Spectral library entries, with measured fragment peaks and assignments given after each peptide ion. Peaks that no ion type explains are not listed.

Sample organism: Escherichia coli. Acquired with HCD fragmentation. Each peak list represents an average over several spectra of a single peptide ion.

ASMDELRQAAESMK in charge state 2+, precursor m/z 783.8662
129.103 90 y1-H2O
130.087 47 y1-NH3
147.113 100 y1
278.153 44 y2
365.186 59 y3
581.798 31 y10++
748.348 18 y13++
774.860 45 p-H2O++
1002.470 25 b9
1073.508 31 b10
1202.550 61 b11
1289.584 43 b12
1392.631 25 a13
1420.628 30 b13
Estimated probability: 99%